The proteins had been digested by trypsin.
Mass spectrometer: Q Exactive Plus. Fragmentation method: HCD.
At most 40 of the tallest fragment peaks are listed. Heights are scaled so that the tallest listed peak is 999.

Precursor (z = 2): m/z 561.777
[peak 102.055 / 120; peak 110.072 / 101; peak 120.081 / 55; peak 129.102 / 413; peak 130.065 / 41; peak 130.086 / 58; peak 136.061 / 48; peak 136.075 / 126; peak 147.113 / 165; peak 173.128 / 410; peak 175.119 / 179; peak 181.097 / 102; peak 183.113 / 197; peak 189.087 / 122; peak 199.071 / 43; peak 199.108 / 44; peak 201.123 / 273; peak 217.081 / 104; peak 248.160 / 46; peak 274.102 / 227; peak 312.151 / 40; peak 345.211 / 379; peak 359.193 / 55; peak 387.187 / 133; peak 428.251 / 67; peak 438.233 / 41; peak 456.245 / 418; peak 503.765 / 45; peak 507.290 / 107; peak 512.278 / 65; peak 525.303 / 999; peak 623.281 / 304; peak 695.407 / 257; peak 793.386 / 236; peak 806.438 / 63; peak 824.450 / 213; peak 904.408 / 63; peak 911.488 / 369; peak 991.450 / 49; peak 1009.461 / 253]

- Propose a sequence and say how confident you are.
  ISEGLPT[Phospho]PTK, almost certain

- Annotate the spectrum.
  y1 +K: 147.113
y2 +T: 248.160
y3 +P: 345.211
y5 +PT[Phospho]: 623.281
y7 +GL: 793.386
y9 +SE: 1009.461
b2 +IS: 201.123
b4 +EG: 387.187
y1-18: 129.102
y1-17: 130.086
y4-98: 428.251
y5-98: 525.303
y7-98: 695.407
y8-98: 824.450
y8-18: 904.408
y9-98: 911.488
y9-18: 991.450
y9-98(2+): 456.245
b2-18: 183.113
b3-18: 312.151
a2: 173.128
a4: 359.193
PT-18 internal: 181.097
SE-28 internal: 189.087
SE-18 internal: 199.071
PT internal: 199.108
SE internal: 217.081
SEG internal: 274.102
Imm-E: 102.055

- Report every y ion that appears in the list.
  y1, y2, y3, y5, y7 and y9.

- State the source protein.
  Retinoblastoma-associated protein (RB1, P06400), residues 815 to 824.